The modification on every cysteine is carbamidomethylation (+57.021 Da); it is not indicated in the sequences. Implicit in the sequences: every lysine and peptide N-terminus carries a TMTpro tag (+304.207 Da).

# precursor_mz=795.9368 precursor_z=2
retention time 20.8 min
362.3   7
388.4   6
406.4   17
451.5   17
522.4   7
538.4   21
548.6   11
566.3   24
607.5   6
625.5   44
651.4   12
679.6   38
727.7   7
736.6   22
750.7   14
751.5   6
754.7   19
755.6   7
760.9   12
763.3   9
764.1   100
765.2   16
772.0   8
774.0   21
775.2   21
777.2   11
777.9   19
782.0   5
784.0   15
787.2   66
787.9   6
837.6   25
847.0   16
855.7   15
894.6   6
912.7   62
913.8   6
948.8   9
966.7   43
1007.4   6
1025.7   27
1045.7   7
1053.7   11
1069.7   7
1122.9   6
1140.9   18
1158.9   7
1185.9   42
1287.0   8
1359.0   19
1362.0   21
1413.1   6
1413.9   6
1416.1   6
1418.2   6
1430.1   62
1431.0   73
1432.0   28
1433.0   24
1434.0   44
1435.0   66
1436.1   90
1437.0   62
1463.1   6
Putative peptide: TCLGTESSK
Match confidence: secure, 99%
PTMs: only the fixed ones | Calculated monoisotopic mass: 1589.8580 Da | Precursor error: +0.7 ppm | Matched intensity: 39% | Cleavages seen: 8 of 8 | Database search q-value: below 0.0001 | Protein match: Consortin (CNST, Q6PJW8) | Location: 316-324 | Observed mass: 1589.859 Da | Stretches of unproven order: none
Peak annotations:
362.3   7 = ?
388.4   6 = ?
406.4   17 = b1
451.5   17 = y1
522.4   7 = ?
538.4   21 = a2 or y2
548.6   11 = b2-H2O
566.3   24 = b2
607.5   6 = y3-H2O
625.5   44 = y3
651.4   12 = ?
679.6   38 = b3
727.7   7 = ?
736.6   22 = b4
750.7   14 = ?
751.5   6 = ?
754.7   19 = y4
755.6   7 = y4 iso1
760.9   12 = ?
763.3   9 = ?
764.1   100 = ?
765.2   16 = ?
772.0   8 = ?
774.0   21 = ?
775.2   21 = ?
777.2   11 = ?
777.9   19 = ?
782.0   5 = ?
784.0   15 = ?
787.2   66 = p-H2O++
787.9   6 = ?
837.6   25 = b5
847.0   16 = ?
855.7   15 = y5
894.6   6 = y6-H2O
912.7   62 = y6
913.8   6 = y6 iso1
948.8   9 = ?
966.7   43 = b6
1007.4   6 = ?
1025.7   27 = y7
1045.7   7 = ?
1053.7   11 = b7
1069.7   7 = ?
1122.9   6 = b8-H2O
1140.9   18 = b8
1158.9   7 = ?
1185.9   42 = y8
1287.0   8 = ?
1359.0   19 = ?
1362.0   21 = ?
1413.1   6 = ?
1413.9   6 = ?
1416.1   6 = ?
1418.2   6 = ?
1430.1   62 = ?
1431.0   73 = ?
1432.0   28 = ?
1433.0   24 = ?
1434.0   44 = ?
1435.0   66 = ?
1436.1   90 = ?
1437.0   62 = ?
1463.1   6 = ?

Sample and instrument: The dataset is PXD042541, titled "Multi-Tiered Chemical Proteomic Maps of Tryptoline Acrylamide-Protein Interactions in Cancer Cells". Source species: Homo sapiens. Sample conditions: strain: Ramos; material: cells. The enzyme used for digestion was trypsin. Fragmentation = CID. Fragment tolerance: 0.5 m/z.